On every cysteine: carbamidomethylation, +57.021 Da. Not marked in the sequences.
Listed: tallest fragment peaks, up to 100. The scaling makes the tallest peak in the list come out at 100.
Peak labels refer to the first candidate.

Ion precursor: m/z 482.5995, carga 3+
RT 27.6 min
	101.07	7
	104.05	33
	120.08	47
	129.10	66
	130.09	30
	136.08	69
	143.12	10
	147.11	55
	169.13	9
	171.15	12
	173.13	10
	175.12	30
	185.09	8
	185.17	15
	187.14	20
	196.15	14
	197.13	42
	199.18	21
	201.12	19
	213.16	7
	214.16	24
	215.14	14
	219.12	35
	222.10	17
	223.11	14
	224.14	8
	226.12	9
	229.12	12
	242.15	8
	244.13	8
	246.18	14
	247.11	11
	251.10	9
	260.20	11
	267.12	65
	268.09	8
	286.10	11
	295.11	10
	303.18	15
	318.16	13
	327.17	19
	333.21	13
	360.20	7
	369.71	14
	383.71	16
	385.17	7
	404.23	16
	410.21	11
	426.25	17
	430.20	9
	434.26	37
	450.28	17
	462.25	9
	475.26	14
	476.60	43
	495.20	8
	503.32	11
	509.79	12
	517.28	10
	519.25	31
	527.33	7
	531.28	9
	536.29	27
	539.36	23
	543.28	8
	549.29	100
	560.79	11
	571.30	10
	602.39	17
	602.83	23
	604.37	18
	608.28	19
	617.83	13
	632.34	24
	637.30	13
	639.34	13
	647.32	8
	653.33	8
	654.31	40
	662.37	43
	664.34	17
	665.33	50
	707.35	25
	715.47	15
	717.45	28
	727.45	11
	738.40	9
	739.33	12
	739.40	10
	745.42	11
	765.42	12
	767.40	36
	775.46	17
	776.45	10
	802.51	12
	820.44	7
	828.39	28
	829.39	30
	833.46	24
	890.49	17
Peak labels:
y1 147.11
y2 246.18
y3 333.21
y4 434.26
y5 549.29
y6 662.37
y7 775.46
y8 890.49
y9++ 509.79
y11++ 602.83
b2 242.15
y1-H2O 129.10
y1-NH3 130.09
y5-H2O 531.28
b2-H2O 224.14
b4-H2O 410.21
b6-H2O 653.33
b6-NH3 654.31
b6-H2O++ 327.17
b7-NH3 767.40
b7-H2O++ 383.71
a1 101.07
a2 214.16
parent-H2O+++ 476.60
internal ADKD 430.20
Candidates: {"QLADKDLIDTSVK": "99%"}
Modified residues: none
Elemental formula: C62H108N16O23
Error: -0.5 ppm
Intensity explained: 34%
Neutral mass: 1444.777 Da
Order not shown by the fragments: Q1-L2, A3-D4

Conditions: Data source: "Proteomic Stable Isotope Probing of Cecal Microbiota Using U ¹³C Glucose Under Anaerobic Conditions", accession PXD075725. Conditions of this sample: organism: mouse cecal microbiota; treatment: 100% U-13C glucose labelling; medium: deoxygenated M9 medium with 0.3 g/L sodium thioglycolate; setting: anaerobic incubation. The proteins were cleaved with trypsin. Note that the data were acquired on Orbitrap Fusion Lumos with HCD fragmentation.